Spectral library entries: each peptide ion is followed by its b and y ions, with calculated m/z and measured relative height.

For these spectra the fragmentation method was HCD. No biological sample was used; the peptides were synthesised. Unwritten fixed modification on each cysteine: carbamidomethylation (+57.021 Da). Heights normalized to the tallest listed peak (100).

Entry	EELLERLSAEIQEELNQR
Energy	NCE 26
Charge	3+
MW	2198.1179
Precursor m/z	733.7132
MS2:
- m/z:175.119; y:10; annotation:y1
- m/z:259.092; y:28; annotation:b2
- m/z:303.178; y:12; annotation:y2
- m/z:330.177; y:2; annotation:y5++
- m/z:372.177; y:13; annotation:b3
- m/z:394.698; y:5; annotation:y6++
- m/z:417.220; y:43; annotation:y3
- m/z:458.728; y:25; annotation:y7++
- m/z:485.261; y:5; annotation:b4
- m/z:485.764; y:5; annotation:b8++
- m/z:515.270; y:21; annotation:y8++
- m/z:521.282; y:6; annotation:b9++
- m/z:530.305; y:39; annotation:y4
- m/z:579.791; y:2; annotation:y9++
- m/z:585.804; y:46; annotation:b10++
- m/z:614.303; y:2; annotation:b5
- m/z:615.310; y:3; annotation:y10++
- m/z:642.346; y:19; annotation:b11++
- m/z:659.347; y:59; annotation:y5
- m/z:706.375; y:13; annotation:b12++
- m/z:715.368; y:5; annotation:y12++
- m/z:770.404; y:9; annotation:b6
- m/z:770.896; y:14; annotation:b13++
- m/z:788.390; y:100; annotation:y6
- m/z:793.418; y:7; annotation:y13++
- m/z:835.418; y:9; annotation:b14++
- m/z:857.940; y:20; annotation:y14++
- m/z:883.488; y:6; annotation:b7
- m/z:914.482; y:24; annotation:y15++
- m/z:916.448; y:75; annotation:y7
- m/z:970.520; y:10; annotation:b8
- m/z:971.024; y:33; annotation:y16++
- m/z:1029.532; y:14; annotation:y8
- m/z:1035.545; y:5; annotation:y17++
- m/z:1041.557; y:12; annotation:b9
- m/z:1158.575; y:5; annotation:y9
- m/z:1170.600; y:49; annotation:b10
- m/z:1229.612; y:3; annotation:y10
- m/z:1283.684; y:26; annotation:b11
- m/z:1411.743; y:5; annotation:b12

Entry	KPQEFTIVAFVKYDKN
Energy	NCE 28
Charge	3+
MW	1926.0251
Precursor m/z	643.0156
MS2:
- m/z:133.061; y:100; annotation:y1
- m/z:226.155; y:8; annotation:b2
- m/z:261.156; y:3; annotation:y2
- m/z:376.183; y:2; annotation:y3
- m/z:422.732; y:3; annotation:b7++
- m/z:457.243; y:5; annotation:y7++
- m/z:472.266; y:5; annotation:b8++
- m/z:492.761; y:6; annotation:y8++
- m/z:507.785; y:4; annotation:b9++
- m/z:539.246; y:6; annotation:y4
- m/z:542.295; y:5; annotation:y9++
- m/z:581.319; y:3; annotation:b10++
- m/z:667.341; y:9; annotation:y5
- m/z:731.372; y:10; annotation:b6
- m/z:766.409; y:7; annotation:y6
- m/z:776.432; y:3; annotation:b13++
- m/z:833.946; y:8; annotation:b14++
- m/z:844.456; y:25; annotation:b7
- m/z:851.446; y:4; annotation:y14++
- m/z:897.993; y:13; annotation:b15++
- m/z:899.972; y:7; annotation:y15++
- m/z:913.478; y:8; annotation:y7
- m/z:943.525; y:8; annotation:b8
- m/z:984.515; y:10; annotation:y8
- m/z:1014.562; y:7; annotation:b9
- m/z:1083.583; y:4; annotation:y9
- m/z:1161.630; y:4; annotation:b10

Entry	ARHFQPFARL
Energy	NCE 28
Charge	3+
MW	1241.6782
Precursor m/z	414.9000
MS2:
- m/z:132.102; y:2; annotation:y1
- m/z:183.106; y:7; annotation:b3++
- m/z:228.146; y:25; annotation:b2
- m/z:256.640; y:5; annotation:b4++
- m/z:288.203; y:3; annotation:y2
- m/z:302.184; y:11; annotation:y5++
- m/z:320.669; y:17; annotation:b5++
- m/z:359.240; y:15; annotation:y3
- m/z:365.204; y:64; annotation:b3
- m/z:366.214; y:8; annotation:y6++
- m/z:369.196; y:1; annotation:b6++
- m/z:506.309; y:32; annotation:y4
- m/z:512.273; y:39; annotation:b4
- m/z:586.328; y:8; annotation:y9++
- m/z:603.361; y:100; annotation:y5
- m/z:640.331; y:13; annotation:b5
- m/z:731.420; y:3; annotation:y6
- m/z:878.488; y:1; annotation:y7

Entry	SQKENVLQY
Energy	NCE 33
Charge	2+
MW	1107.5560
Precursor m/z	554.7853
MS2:
- m/z:182.081; y:47; annotation:y1
- m/z:216.098; y:20; annotation:b2
- m/z:294.143; y:2; annotation:b5++
- m/z:310.140; y:24; annotation:y2
- m/z:343.677; y:8; annotation:b6++
- m/z:344.193; y:5; annotation:b3
- m/z:400.219; y:4; annotation:b7++
- m/z:423.224; y:3; annotation:y3
- m/z:464.248; y:2; annotation:b8++
- m/z:473.235; y:12; annotation:b4
- m/z:522.292; y:1; annotation:y4
- m/z:587.278; y:26; annotation:b5
- m/z:686.347; y:100; annotation:b6
- m/z:765.378; y:3; annotation:y6
- m/z:799.431; y:41; annotation:b7
- m/z:893.473; y:16; annotation:y7
- m/z:927.489; y:8; annotation:b8

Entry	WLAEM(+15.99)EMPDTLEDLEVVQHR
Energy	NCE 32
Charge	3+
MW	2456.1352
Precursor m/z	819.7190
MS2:
- m/z:175.119; y:54; annotation:y1
- m/z:300.171; y:67; annotation:b2
- m/z:312.178; y:17; annotation:y2
- m/z:371.208; y:17; annotation:b3
- m/z:440.236; y:61; annotation:y3
- m/z:539.305; y:53; annotation:y4
- m/z:638.373; y:59; annotation:y5
- m/z:767.416; y:78; annotation:y6
- m/z:775.894; y:55; annotation:y13++
- m/z:841.414; y:22; annotation:y14++
- m/z:880.500; y:56; annotation:y7
- m/z:995.527; y:91; annotation:y8
- m/z:1124.569; y:73; annotation:y9
- m/z:1550.781; y:100; annotation:y13

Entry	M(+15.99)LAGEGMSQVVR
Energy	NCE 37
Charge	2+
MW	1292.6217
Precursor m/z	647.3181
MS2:
- m/z:175.119; y:35; annotation:y1
- m/z:261.127; y:56; annotation:b2
- m/z:332.164; y:22; annotation:b3
- m/z:373.256; y:11; annotation:y3
- m/z:588.346; y:23; annotation:y5
- m/z:719.387; y:21; annotation:y6
- m/z:776.408; y:66; annotation:y7
- m/z:905.451; y:9; annotation:y8
- m/z:962.472; y:100; annotation:y9
- m/z:1033.510; y:95; annotation:y10
- m/z:1146.594; y:13; annotation:y11

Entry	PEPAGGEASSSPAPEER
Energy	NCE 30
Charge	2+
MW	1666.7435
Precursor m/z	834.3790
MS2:
- m/z:175.119; y:3; annotation:y1
- m/z:227.103; y:18; annotation:b2
- m/z:304.162; y:6; annotation:y2
- m/z:395.193; y:3; annotation:b4
- m/z:530.257; y:10; annotation:y4
- m/z:638.278; y:4; annotation:b7
- m/z:698.347; y:15; annotation:y6
- m/z:721.331; y:100; annotation:y15++
- m/z:785.379; y:5; annotation:y7
- m/z:872.411; y:8; annotation:y8
- m/z:959.443; y:16; annotation:y9
- m/z:1030.480; y:12; annotation:y10
- m/z:1216.544; y:8; annotation:y12
- m/z:1273.566; y:18; annotation:y13
- m/z:1344.603; y:4; annotation:y14
- m/z:1441.655; y:20; annotation:y15

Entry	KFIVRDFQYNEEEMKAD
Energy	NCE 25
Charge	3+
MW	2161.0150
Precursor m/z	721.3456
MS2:
- m/z:134.045; y:6; annotation:y1
- m/z:205.082; y:17; annotation:y2
- m/z:276.171; y:10; annotation:b2
- m/z:322.716; y:1; annotation:b5++
- m/z:333.177; y:25; annotation:y3
- m/z:380.229; y:11; annotation:b6++
- m/z:389.255; y:6; annotation:b3
- m/z:453.763; y:3; annotation:b7++
- m/z:464.217; y:18; annotation:y4
- m/z:483.198; y:2; annotation:y8++
- m/z:488.323; y:2; annotation:b4
- m/z:517.793; y:20; annotation:b8++
- m/z:564.729; y:4; annotation:y9++
- m/z:593.260; y:11; annotation:y5
- m/z:599.324; y:16; annotation:b9++
- m/z:656.346; y:18; annotation:b10++
- m/z:720.867; y:100; annotation:b11++
- m/z:722.303; y:18; annotation:y6
- m/z:785.388; y:18; annotation:b12++
- m/z:837.857; y:5; annotation:y13++
- m/z:849.910; y:59; annotation:b13++
- m/z:851.345; y:10; annotation:y7
- m/z:887.391; y:15; annotation:y14++
- m/z:915.430; y:45; annotation:b14++
- m/z:943.933; y:55; annotation:y15++
- m/z:965.388; y:13; annotation:y8
- m/z:979.477; y:17; annotation:b15++
- m/z:1014.996; y:2; annotation:b16++
- m/z:1017.467; y:82; annotation:y16++
- m/z:1034.578; y:7; annotation:b8
- m/z:1128.451; y:7; annotation:y9
- m/z:1197.641; y:3; annotation:b9

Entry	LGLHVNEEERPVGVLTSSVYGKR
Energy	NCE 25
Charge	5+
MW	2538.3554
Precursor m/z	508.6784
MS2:
- m/z:171.113; y:15; annotation:b2
- m/z:175.119; y:7; annotation:y1
- m/z:260.666; y:2; annotation:b5++
- m/z:262.153; y:20; annotation:y4++
- m/z:299.831; y:7; annotation:y8+++
- m/z:303.214; y:3; annotation:y2
- m/z:311.687; y:12; annotation:y5++
- m/z:317.687; y:10; annotation:b6++
- m/z:337.526; y:19; annotation:y9+++
- m/z:355.203; y:16; annotation:y6++
- m/z:360.235; y:31; annotation:y3
- m/z:382.208; y:9; annotation:b7++
- m/z:393.204; y:2; annotation:b10+++
- m/z:398.719; y:42; annotation:y7++
- m/z:421.256; y:13; annotation:b4
- m/z:422.579; y:2; annotation:y12+++
- m/z:446.730; y:3; annotation:b8++
- m/z:449.243; y:100; annotation:y8++
- m/z:477.584; y:8; annotation:b13+++
- m/z:505.785; y:69; annotation:y9++
- m/z:506.963; y:4; annotation:y14+++
- m/z:510.607; y:6; annotation:b14+++
- m/z:520.324; y:7; annotation:b5
- m/z:523.299; y:76; annotation:y4
- m/z:548.302; y:5; annotation:b15+++
- m/z:549.977; y:40; annotation:y15+++
- m/z:555.319; y:5; annotation:y10++
- m/z:581.984; y:11; annotation:b16+++
- m/z:583.830; y:9; annotation:y11++
- m/z:589.302; y:9; annotation:b10++
- m/z:622.367; y:24; annotation:y5
- m/z:636.006; y:23; annotation:y17+++
- m/z:674.020; y:18; annotation:y18+++
- m/z:681.891; y:5; annotation:y13++
- m/z:707.043; y:20; annotation:y19+++
- m/z:709.399; y:32; annotation:y6
- m/z:715.873; y:72; annotation:b13++
- m/z:752.729; y:4; annotation:y20+++
- m/z:763.410; y:5; annotation:b7
- m/z:765.407; y:89; annotation:b14++
- m/z:796.431; y:18; annotation:y7
- m/z:821.949; y:16; annotation:b15++
- m/z:872.473; y:4; annotation:b16++
- m/z:897.479; y:8; annotation:y8
- m/z:1010.527; y:3; annotation:y18++